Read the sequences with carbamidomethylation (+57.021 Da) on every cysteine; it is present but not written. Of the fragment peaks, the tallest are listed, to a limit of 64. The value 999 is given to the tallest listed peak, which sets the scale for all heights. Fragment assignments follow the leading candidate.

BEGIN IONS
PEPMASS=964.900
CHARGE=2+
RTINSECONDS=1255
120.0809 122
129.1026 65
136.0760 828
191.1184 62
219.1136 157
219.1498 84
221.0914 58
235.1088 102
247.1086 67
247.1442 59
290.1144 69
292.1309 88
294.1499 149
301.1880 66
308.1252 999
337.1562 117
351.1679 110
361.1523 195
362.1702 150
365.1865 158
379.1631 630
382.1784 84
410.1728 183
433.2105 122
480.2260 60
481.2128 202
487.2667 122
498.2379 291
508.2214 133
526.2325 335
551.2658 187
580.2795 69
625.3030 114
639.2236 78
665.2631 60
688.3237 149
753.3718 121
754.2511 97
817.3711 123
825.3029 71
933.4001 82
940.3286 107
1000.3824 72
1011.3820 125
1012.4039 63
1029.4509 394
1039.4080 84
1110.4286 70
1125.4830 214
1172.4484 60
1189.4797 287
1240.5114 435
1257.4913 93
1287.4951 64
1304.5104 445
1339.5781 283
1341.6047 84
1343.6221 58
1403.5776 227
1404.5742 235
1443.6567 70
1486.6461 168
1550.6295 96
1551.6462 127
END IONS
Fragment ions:
ion	m/z
y2 +M[Oxidation]K	294.1499
y3 +A	365.1865
y4 +W	551.2658
y5 +H	688.3237
y6 +E	817.3711
y8 +PD	1029.4509
y9 +C	1189.4797
y10 +D	1304.5104
y11 +V	1403.5776
b3 +SGY	308.1252
b4 +A	379.1631
b5 +F	526.2325
b6 +V	625.3030
y1-H2O	129.1026
y3-CH4SO	301.1880
y4-CH4SO	487.2667
y6-CH4SO	753.3718
y9-CH4SO	1125.4830
y9-NH3	1172.4484
y10-CH4SO	1240.5114
y11-CH4SO	1339.5781
y12-CH4SO	1486.6461
b3-H2O	290.1144
b4-H2O	361.1523
b5-H2O	508.2214
a4	351.1679
a5	498.2379
int AF-CO	191.1184
int AF	219.1136
int FV-CO	219.1498
int GY	221.0914
int YA	235.1088
int FV	247.1442
int GYA	292.1309
int FVD	362.1702
int YAF	382.1784
int AFVD	433.2105
imm F	120.0809
imm Y	136.0760
y11 isotope	1404.5742
Peptide: SGYAFVDCPDEHWAM[Oxidation]K
How sure: 99%
Next best: none
PTMs: oxidation on M15
Share of listed intensity explained: 80%
Bond coverage: 11 of 15
Protein match: Insulin-like growth factor 2 mRNA-binding protein 1 (IGF2BP1, Q9NZI8)
Protein positions: 37-52

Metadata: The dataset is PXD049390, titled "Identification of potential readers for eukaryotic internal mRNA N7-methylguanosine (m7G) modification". The sample was prepared from Homo sapiens. The sample: strain: HepG2; material: cell lysate; extract: biotinylated RNA probe streptavidin pull-down; fraction: gel band 05. Proteolysis was carried out with trypsin. Acquisition instrument: Orbitrap Fusion Lumos.